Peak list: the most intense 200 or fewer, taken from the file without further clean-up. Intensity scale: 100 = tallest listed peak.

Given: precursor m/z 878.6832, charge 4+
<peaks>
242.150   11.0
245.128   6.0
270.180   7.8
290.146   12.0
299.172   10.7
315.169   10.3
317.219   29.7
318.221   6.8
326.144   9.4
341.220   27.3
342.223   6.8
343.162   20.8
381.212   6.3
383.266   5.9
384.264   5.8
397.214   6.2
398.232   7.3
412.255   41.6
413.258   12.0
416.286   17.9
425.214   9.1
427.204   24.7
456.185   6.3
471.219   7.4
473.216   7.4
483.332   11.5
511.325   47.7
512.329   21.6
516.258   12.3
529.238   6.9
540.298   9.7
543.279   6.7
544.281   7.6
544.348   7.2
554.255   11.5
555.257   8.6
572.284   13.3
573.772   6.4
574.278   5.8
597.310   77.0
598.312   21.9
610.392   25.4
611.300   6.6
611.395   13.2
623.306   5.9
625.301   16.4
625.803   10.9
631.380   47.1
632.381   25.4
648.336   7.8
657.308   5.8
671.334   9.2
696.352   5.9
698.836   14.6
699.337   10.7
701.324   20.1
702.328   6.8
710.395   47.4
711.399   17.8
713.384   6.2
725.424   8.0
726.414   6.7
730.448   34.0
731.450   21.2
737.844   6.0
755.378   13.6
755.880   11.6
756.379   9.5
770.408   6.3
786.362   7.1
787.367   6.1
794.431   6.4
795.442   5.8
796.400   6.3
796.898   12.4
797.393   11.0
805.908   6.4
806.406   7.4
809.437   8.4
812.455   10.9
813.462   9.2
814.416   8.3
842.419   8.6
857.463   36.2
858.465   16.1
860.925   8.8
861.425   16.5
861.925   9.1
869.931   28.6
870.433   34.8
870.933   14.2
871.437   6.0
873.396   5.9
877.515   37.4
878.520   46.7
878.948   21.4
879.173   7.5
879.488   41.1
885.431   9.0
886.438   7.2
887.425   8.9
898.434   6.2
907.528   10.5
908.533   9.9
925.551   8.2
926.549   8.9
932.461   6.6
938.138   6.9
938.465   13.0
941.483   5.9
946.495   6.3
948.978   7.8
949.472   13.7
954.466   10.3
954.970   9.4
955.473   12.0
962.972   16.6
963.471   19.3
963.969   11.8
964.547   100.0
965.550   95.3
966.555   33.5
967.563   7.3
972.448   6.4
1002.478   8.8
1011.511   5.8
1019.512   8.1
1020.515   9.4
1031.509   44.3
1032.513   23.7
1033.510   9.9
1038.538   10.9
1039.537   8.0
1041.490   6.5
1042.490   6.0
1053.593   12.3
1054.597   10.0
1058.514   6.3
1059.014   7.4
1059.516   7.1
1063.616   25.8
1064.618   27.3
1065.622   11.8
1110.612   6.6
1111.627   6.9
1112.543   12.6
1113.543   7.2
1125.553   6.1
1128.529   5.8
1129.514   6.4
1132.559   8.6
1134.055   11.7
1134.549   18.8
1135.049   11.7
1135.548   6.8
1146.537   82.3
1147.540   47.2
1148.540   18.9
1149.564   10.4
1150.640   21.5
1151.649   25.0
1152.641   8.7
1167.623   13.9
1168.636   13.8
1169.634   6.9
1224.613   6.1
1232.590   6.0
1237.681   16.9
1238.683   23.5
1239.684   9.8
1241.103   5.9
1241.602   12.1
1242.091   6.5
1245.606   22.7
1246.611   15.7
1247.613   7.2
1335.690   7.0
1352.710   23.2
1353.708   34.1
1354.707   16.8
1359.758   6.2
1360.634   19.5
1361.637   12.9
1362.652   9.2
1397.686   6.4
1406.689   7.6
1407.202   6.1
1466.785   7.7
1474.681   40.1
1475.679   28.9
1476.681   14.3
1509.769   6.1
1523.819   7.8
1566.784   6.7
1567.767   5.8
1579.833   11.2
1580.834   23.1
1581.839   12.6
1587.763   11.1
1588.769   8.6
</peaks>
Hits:
- FPNNVEPVTNHFITQWLNDVDC(+71.04)FLGLHDR, very high, 98%
Modified residues: propionamide on C22; Mass error: +7.3 ppm; Cleavages seen: 21 of 28; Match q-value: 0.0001; From protein: Importin-7 (IPO7, O95373); Protein positions: 806-834; Species: Homo sapiens; Residues the ladder does not order: F1-P2, P7-N10, G25-L26, D28-R29
Matched peaks: b2 = 245.128 | y2 = 290.146 | internal VTN = 315.169 | internal PNN = 326.144 | internal NVE = 343.162 | internal PNNV = 425.214 | y3 = 427.204 | b4-NH3 = 456.185 | b4 = 473.216 | y8++ = 516.258 | internal WLND = 529.238 | internal PNNVE = 554.255 | internal PNNVE isotope = 555.257 | b5 = 572.284 | y9++ = 573.772 | y9++ isotope = 574.278 | y5 = 597.310 | y5 isotope = 598.312 | y10++ = 623.306 | b11++ = 625.301 | b11++ isotope = 625.803 | internal PVTNHF = 696.352 | b12++ = 698.836 | b12++ isotope = 699.337 | b6 = 701.324 | b6 isotope = 702.328 | y6 = 710.395 | y6 isotope = 711.399 | y12++ = 737.844 | b13++ = 755.378 | b13++ isotope = 755.880 | b13++ 2nd isotope = 756.379 | b14-H2O++ = 796.898 | b14-H2O++ isotope = 797.393 | b14++ = 805.908 | b14++ isotope = 806.406 | y7 = 857.463 | y7 isotope = 858.465 | b15-H2O++ = 860.925 | b15-NH3++ = 861.425 | b15-NH3++ isotope = 861.925 | b15++ = 869.931 | b15++ isotope = 870.433 | b15++ 2nd isotope = 870.933 | b15++ 3rd isotope = 871.437 | y14++ = 887.425 | b16-NH3++ = 954.466 | b16-NH3++ isotope = 954.970 | b16-NH3++ 2nd isotope = 955.473 | b16++ = 962.972 | b16++ isotope = 963.471 | b16++ 2nd isotope = 963.969 | b17++ = 1019.512 | y8 = 1031.509 | y8 isotope = 1032.513 | y8 2nd isotope = 1033.510 | y17++ = 1058.514 | y17++ isotope = 1059.014 | y17++ 2nd isotope = 1059.516 | b10 = 1112.543 | b10 isotope = 1113.543 | y9-H2O = 1128.529 | y9-NH3 = 1129.514 | b19++ = 1134.055 | b19++ isotope = 1134.549 | b19++ 2nd isotope = 1135.049 | b19++ 3rd isotope = 1135.548 | y9 = 1146.537 | y9 isotope = 1147.540 | y9 2nd isotope = 1148.540 | b21++ = 1241.103 | b21++ isotope = 1241.602 | y10 = 1245.606 | y10 isotope = 1246.611 | y10 2nd isotope = 1247.613 | y11 = 1360.634 | y11 isotope = 1361.637 | y11 2nd isotope = 1362.652 | y23-NH3++ = 1397.686 | y12 = 1474.681 | y12 isotope = 1475.679 | y12 2nd isotope = 1476.681 | y13 = 1587.763 | y13 isotope = 1588.769

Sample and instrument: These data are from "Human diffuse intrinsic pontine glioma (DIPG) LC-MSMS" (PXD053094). The sample under study is from Homo sapiens. Recorded for this sample: material: anti-Flag immunoprecipitate from whole-cell lysate; extract: Flag affinity pull-down, SDS-PAGE gel bands. The protease used was trypsin. Which instrument and fragmentation? Q Exactive HF and HCD.